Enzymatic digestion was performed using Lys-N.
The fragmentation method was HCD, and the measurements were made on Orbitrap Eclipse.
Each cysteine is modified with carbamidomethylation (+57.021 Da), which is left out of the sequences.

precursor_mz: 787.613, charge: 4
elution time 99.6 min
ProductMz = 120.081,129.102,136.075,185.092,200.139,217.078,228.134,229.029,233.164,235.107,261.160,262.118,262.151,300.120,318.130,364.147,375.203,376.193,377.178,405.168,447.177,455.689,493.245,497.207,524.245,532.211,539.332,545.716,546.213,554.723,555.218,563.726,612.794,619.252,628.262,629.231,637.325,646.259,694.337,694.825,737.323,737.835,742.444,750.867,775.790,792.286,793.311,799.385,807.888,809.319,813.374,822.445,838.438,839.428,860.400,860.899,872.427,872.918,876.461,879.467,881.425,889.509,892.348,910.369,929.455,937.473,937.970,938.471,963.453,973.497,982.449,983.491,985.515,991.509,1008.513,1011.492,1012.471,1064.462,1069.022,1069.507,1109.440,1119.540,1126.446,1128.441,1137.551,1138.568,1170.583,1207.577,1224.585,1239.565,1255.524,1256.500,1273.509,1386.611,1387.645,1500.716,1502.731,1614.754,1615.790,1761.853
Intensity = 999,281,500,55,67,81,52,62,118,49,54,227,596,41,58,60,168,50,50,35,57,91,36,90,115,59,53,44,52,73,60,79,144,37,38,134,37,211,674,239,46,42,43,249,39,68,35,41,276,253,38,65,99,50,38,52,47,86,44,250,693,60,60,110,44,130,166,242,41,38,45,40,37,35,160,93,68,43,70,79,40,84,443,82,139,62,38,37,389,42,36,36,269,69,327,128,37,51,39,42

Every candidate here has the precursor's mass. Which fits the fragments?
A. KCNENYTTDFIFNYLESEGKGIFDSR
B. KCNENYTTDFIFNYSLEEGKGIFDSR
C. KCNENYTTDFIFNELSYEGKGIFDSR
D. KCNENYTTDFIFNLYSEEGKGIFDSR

D, KCNENYTTDFIFNLYSEEGKGIFDSR. Totals of matched b and y ions: 29 for A, 28 for B, 27 for C and 32 for D.

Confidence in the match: almost certain, 99%
Ion assignments: immonium F 120.081, immonium Y 136.075, internal-NL-CO 200.139, internal-NL 228.134, internal-FI-CO 233.164, internal-FI 261.160, internal-FN 262.118, y2 262.151, internal-TTD-H2O 300.120, internal-TTD 318.130, internal-TDF 364.147, internal-IFN 375.203, y3 377.178, b6^2 405.168, b7-NH3^2 447.177, b7^2 455.689, b8-H2O^2 497.207, y4 524.245, b4 532.211, b9-H2O^2 554.723, b9-NH3^2 555.218, b9^2 563.726, y11^2 612.794, b5-NH3 629.231, y5 637.325, b5 646.259, y12^2 694.337, y13^2 750.867, b6-NH3 792.286, y14-NH3^2 799.385, y14^2 807.888, b6 809.319, y7 822.445, y15-H2O^2 872.427, y15-NH3^2 872.918, y8 879.467, y15^2 881.425, b7-H2O 892.348, b7 910.369, y16-NH3^2 929.455, y16^2 937.970, y16^2 iso1 938.471, y9 1008.513, y17^2 1011.492, y18^2 1069.022, y19^2 1119.540, b9 1126.446, y10 1137.551, y11 1224.585, b10-NH3 1256.500, b10 1273.509, b11 1386.611, y12 1387.645, y13 1500.716, y14 1614.754, y15 1761.853